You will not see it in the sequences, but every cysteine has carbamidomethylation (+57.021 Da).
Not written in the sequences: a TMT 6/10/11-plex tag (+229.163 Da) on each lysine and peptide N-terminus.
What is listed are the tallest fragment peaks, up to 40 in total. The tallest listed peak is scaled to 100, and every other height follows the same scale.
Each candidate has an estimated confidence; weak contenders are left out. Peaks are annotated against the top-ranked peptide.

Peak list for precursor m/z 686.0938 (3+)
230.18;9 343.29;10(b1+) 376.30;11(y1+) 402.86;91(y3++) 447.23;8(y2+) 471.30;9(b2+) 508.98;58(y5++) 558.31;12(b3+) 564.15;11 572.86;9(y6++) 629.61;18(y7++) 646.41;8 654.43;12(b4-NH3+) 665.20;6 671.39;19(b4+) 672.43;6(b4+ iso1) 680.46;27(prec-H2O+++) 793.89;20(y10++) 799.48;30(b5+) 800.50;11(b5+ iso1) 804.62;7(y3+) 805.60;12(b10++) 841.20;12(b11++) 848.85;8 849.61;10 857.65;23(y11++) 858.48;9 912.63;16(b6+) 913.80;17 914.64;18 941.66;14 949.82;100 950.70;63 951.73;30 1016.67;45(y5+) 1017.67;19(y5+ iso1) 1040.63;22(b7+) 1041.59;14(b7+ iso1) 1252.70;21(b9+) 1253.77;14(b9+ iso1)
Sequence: LQSLQLQPDKAK
Estimated confidence: 99%
Other candidates: none found
Modifications: only the fixed ones; Molecular formula: C84[13C]12H165N20[15N]3O25; Precursor error: -3.2 ppm; Intensity explained: 65%

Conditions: The sample analysed here came from Rattus norvegicus. The sample: strain: Han Wistar (RjHan:WI); time: 12 weeks on diet; diet: CDAA and CSAA animals mixed in one TMT plex. Protease: trypsin. Spectra were acquired by CID fragmentation; the instrument was Orbitrap Fusion Lumos. Fragment tolerance: 0.5 m/z.